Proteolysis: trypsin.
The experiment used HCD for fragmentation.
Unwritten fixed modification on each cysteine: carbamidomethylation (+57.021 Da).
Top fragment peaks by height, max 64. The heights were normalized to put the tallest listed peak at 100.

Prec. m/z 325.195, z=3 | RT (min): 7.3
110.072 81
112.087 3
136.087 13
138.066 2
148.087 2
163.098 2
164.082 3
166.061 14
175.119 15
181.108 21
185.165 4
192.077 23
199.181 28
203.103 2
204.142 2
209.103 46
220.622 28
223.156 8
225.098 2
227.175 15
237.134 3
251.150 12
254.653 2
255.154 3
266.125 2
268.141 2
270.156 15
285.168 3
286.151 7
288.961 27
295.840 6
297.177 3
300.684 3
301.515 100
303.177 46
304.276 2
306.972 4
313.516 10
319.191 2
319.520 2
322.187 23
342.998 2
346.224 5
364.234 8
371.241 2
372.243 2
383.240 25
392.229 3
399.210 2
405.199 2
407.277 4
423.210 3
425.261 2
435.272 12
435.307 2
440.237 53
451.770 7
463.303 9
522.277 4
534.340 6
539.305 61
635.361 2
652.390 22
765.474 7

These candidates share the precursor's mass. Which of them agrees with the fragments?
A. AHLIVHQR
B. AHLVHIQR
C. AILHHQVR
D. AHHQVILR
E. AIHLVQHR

Option A, AHLIVHQR. Ion types: b and y; matched: 14 for A, 8 for B, 5 for C, 5 for D and 10 for E.

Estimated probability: 99%
Ion assignments:
ion	m/z
y7+++	301.515
imm H	110.072
y4	539.305
y3	440.237
b2	209.103
y2	303.177
internal LI-CO	199.181
y3++	220.622
y6++	383.240
b3	322.187
y5	652.390
a2	181.108
internal LI	227.175
y4++	270.156
y1	175.119
b4	435.272
internal HL	251.150
internal HLIV	463.303
internal HL-CO	223.156
internal HLI	364.234
y2-NH3	286.151
y6	765.474
y7++	451.770
b5	534.340
y4-NH3	522.277
a4	407.277
imm R-NH3	112.087
y3-NH3	423.210
y2-H2O	285.168
internal VH	237.134
parent-NH3+++	319.520
internal HQ	266.125
y5-NH3	635.361
parent-H2O+++	319.191